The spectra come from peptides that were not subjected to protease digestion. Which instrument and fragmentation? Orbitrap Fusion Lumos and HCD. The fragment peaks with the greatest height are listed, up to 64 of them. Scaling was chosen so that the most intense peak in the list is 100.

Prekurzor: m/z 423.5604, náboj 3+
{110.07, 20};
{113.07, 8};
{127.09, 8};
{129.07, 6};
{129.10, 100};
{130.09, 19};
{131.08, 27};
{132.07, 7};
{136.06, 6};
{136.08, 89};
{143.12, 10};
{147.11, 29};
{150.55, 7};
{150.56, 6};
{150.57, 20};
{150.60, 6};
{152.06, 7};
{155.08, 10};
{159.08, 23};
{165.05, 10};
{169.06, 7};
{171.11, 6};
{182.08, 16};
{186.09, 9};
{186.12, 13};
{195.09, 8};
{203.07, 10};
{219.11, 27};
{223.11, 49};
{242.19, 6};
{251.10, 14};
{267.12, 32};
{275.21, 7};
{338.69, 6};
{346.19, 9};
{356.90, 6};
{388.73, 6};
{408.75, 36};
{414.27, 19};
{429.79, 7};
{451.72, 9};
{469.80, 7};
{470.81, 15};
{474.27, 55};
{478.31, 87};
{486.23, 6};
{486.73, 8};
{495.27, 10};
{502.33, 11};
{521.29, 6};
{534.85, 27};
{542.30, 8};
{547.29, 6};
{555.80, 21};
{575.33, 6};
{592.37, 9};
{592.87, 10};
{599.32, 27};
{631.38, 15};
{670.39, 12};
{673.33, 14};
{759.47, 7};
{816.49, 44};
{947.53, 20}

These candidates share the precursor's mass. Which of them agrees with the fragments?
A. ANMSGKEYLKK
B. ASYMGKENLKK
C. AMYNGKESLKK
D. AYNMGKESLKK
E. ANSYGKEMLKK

B, that is, ASYMGKENLKK.

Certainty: 0.99
Matched peaks:
| m/z | ion |
|---|---|
| 129.10 | y1-H2O |
| 136.08 | imm. Y |
| 474.27 | y8++ |
| 816.49 | y7 |
| 408.75 | y7++ |
| 147.11 | y1 |
| 131.08 | a2 |
| 599.32 | y10++ |
| 159.08 | b2 |
| 555.80 | y9++ |
| 947.53 | y8 |
| 130.09 | y1-NH3 |
| 631.38 | y5 |
| 502.33 | y4 |
| 275.21 | y2 |
| 759.47 | y6 |
| 547.29 | y9-NH3++ |